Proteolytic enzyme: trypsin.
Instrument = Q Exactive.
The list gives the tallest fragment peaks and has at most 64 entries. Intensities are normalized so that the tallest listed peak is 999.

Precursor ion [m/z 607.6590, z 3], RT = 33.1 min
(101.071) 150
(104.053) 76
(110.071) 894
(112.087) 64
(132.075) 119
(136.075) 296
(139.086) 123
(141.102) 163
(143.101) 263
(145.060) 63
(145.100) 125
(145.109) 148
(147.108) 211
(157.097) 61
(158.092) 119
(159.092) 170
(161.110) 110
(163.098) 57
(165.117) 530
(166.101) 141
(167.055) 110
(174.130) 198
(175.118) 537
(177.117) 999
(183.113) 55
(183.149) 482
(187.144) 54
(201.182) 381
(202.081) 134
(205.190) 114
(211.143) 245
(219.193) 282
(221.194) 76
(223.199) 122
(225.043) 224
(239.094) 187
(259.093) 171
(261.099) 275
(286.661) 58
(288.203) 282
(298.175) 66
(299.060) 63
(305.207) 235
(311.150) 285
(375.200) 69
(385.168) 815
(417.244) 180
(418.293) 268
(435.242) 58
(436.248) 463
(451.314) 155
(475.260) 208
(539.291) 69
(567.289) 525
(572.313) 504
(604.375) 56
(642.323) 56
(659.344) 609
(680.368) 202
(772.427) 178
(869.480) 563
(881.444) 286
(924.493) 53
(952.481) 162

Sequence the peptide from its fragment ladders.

Precursor m/z 607.6590 at 3+ works out to 1819.955 Da neutral mass.

y ions, from the C-terminus, starting at water plus a proton (19.018):
y1 175.118: +156.100 = R
y? 475.260: +300.142 = a gap that may be H + Y, or N + W (this step gives no order)
y? 572.313: +97.053 = P
y? 659.344: +87.031 = S
y? 772.427: +113.083 = L/I
y? 869.480: +97.053 = P
Delta mass, final y ion to intact peptide (MH+): 951.48 = an open gap

Reading the b ions from the N-terminus, with a proton (1.007) as the start:
b1 436.248: +435.241 = M with the terminal +304.21
b2 567.289: +131.041 = M
b3 680.368: +113.079 = L/I
b? 881.444: +201.076 = a gap that may be N + S (this step gives no order)
b? 952.481: +71.037 = A

Putting the steps together: (itraq8)-MML[201.076]APLSP[300.142]R. This is not a full sequence. Mass does not tell L from I, so L stands for either.

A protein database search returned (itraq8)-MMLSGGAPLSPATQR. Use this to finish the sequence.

201.076 = SGG (calculated 201.075)
300.142 = ATQ (calculated 300.143)
The peptide's calculated mass is 1819.959 Da.

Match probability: 99%
Annotation: 659.344 -> y6, 869.480 -> y8, 175.118 -> y1, 567.289 -> b2, 572.313 -> y5, 436.248 -> b1, 881.444 -> b6, 475.260 -> y4, 680.368 -> b3, 772.427 -> y7, 952.481 -> b7, 101.071 -> immonium Q, 202.081 -> int SGG, 158.092 -> y1-17, 104.053 -> immonium M, 539.291 -> a2, 298.175 -> int PLS, 112.087 -> immonium R-17, 435.242 -> y8(2+), 286.661 -> y5(2+), 642.323 -> y6-17, 924.493 -> a7